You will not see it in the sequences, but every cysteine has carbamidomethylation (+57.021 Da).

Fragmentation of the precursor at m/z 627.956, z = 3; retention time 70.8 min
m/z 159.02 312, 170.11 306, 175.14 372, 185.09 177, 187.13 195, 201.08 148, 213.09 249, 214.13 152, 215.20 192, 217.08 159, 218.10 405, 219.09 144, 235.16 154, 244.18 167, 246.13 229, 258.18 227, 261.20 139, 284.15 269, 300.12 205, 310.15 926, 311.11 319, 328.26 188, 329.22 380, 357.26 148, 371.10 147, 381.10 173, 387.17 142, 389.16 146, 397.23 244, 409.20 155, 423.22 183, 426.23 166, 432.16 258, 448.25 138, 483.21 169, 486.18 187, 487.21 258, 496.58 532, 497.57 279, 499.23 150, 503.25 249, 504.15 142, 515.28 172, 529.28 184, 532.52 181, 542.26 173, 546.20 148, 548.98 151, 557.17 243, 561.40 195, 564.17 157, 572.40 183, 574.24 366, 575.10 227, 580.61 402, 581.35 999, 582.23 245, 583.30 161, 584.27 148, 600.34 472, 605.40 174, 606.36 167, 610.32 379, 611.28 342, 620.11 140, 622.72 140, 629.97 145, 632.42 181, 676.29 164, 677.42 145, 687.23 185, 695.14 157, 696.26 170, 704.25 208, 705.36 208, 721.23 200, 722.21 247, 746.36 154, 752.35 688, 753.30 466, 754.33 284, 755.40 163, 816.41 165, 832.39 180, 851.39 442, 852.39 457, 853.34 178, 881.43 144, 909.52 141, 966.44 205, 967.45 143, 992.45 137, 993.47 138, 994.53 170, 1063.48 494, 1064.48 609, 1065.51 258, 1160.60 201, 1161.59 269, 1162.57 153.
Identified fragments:
- 310.15: y2
- 696.26: y6
- 753.30: y7
- 852.39: y8
- 1064.48: y10
- 1161.59: y11
- 581.35: y11^2
- 246.13: b2
- 432.16: b3
- 503.25: b4
- 574.24: b5
- 721.23: b6
- 486.18: b4-NH3
- 557.17: b5-NH3
- 704.25: b6-NH3
- 218.10: a2
- 546.20: a5
- 159.02: imm W
- 754.33: y7+i
- 853.34: y8+i
- 1065.51: y10+i
- 1162.57: y11+i
Sequence: NMWAAFPPDVGGN(deam)VDYK
Estimated probability: 0.50
Other candidates: NMWAAFPPDVGGNVDYK as its M+1 isotope [0.15]
Precursor neutral mass: 1880.846 Da

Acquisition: Sample species: Homo sapiens. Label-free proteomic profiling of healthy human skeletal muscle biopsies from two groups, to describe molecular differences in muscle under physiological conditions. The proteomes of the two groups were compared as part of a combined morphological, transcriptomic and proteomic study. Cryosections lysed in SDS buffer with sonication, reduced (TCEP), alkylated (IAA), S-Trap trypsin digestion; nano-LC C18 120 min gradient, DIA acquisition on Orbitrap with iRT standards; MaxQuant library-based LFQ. The sample: material: skeletal muscle biopsy; clinical group: healthy (no neuromuscular disorder); extract: whole tissue protein lysate, tryptic digest. Digestion enzyme: trypsin. The peptide ions were fragmented by HCD; the mass spectrometer was Orbitrap Fusion Lumos. Expect fragment mass errors of up to 0.5 m/z.